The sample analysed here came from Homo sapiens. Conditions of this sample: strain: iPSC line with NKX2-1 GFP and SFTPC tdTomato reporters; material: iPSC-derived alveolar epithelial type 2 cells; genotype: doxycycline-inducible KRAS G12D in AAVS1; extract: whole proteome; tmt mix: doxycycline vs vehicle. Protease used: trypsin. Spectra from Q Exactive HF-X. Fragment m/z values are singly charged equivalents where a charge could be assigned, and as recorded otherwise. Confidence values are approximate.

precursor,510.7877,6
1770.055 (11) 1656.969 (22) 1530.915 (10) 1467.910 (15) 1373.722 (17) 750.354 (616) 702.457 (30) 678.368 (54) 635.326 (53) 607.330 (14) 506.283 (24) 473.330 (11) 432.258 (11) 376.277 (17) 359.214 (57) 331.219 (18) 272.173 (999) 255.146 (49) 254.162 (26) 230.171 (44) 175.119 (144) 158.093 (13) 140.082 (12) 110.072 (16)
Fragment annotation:
y1+ 376.277
y2+ 473.330
b2+ 702.457
b10+ 1656.969
b11+ 1770.055
tag ion 230.171
Potential peptides:
1) [+229.1629]-K[+229.1629]DPSK[+229.1629]NQGGGLSSSGAGEGQGPK[+229.1629] (0.60)